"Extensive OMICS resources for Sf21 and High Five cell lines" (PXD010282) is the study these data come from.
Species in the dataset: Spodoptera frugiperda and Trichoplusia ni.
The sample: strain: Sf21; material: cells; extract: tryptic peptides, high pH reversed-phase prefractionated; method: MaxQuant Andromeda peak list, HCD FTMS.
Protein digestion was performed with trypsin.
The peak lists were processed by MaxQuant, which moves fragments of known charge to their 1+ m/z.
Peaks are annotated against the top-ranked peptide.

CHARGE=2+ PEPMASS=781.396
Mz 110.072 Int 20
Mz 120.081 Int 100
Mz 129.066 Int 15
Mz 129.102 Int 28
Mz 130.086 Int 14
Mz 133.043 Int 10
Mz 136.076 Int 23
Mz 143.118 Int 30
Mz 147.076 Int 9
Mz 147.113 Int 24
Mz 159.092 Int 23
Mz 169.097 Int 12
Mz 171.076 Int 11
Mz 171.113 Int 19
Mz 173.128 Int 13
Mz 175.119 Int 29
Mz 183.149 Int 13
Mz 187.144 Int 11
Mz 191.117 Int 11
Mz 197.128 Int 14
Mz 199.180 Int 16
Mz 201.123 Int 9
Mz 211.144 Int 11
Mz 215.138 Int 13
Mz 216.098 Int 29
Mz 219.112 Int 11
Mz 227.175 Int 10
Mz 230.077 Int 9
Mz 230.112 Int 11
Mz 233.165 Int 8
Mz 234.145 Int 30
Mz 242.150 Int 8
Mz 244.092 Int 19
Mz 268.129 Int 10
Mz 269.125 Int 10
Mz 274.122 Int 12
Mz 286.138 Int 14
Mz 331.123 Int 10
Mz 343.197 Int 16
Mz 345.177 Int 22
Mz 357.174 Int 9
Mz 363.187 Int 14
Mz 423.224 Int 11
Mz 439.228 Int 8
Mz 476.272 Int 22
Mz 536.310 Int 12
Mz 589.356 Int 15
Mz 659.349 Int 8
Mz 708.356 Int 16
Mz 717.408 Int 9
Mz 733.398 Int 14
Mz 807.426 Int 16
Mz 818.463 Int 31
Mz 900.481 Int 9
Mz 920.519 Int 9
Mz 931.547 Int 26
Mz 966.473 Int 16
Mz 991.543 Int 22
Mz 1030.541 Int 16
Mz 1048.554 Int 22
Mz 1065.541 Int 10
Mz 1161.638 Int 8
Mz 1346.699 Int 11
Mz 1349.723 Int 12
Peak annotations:
147.11  y1
234.15  y2
363.19  y3
476.27  y4
589.36  y5
717.41  y6
818.46  y7
931.55  y8
1346.70  y12
216.10  b2
331.12  b3
129.10  y1-H2O
130.09  y1-NH3
345.18  y3-H2O
230.08  int. DGG
343.20  int. LTQ
159.09  immonium W
Potential peptides: {"TNDGGWLTQLLESK": 0.99}
Modifications: none; Calculated monoisotopic mass: 1560.7784 Da; Intensity explained: 32%; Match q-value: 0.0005; Specificity: one end was not made by the enzyme; Order not shown by the fragments: T1-N2, G4-W6